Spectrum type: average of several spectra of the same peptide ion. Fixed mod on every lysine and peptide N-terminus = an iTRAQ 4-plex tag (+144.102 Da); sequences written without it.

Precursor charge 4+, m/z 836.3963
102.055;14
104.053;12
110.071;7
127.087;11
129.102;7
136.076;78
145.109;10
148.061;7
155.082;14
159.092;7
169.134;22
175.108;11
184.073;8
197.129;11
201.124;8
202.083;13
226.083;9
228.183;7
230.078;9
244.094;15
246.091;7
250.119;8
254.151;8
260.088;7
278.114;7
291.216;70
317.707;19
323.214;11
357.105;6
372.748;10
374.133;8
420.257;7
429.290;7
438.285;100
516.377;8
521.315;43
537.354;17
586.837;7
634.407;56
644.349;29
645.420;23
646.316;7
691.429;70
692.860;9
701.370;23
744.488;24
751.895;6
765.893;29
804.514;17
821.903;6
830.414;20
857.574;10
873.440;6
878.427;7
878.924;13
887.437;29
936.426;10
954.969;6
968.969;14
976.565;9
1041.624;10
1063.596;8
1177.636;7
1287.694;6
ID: KVEVLS[+79.9663]DMDNEENYMNSGDLGPVFK
Reliability: firm
Molecular formula: C133[13C]9H225N33[15N]3O50PS2 | Calculated monoisotopic mass: 3341.5562 Da | Cleavages seen: 14 of 24 | Protein: Rhoptry surface protein CERLI1 (CERLI1, O96188) | Protein's organism: Plasmodium falciparum
Annotated peaks:
y2 438.285
Imm-Y 136.076
y5 691.429
y1 291.216
y4 634.407
b7-H3PO4++ 521.315
b9-H3PO4++ 644.349
b11-H3PO4++ 765.893
b13-H3PO4++ 887.437
b4 744.488
b10-H3PO4++ 701.370
b3 645.420
PV-CO internal 169.134
b12-H3PO4++ 830.414
y4++ 317.707
y3 537.354
y6 804.514
NE internal 244.094
Imm-E 102.055
b14-H3PO4++ 968.969
GP internal 155.082
NS internal 202.083
Imm-M 104.053
GP-CO internal 127.087
b3++ 323.214
PV internal 197.129
cleaved tag 145.109
b7-H3PO4 1041.624
b5 857.574
b13++ 936.426
b4++ 372.748
NE-H2O internal 226.083
DN internal 230.078
y8 976.565
y9 1063.596
NS-H2O internal 184.073
NSGD internal 374.133
NY-CO internal 250.119
GPV internal 254.151
b2 516.377
b8-H3PO4++ 586.837
b5++ 429.290
y10 1177.636
SGD internal 260.088
NY internal 278.114
MN internal 246.091
b9-H3PO4 1287.694

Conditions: Derived from Plasmodium falciparum. Fragmentation was carried out by HCD.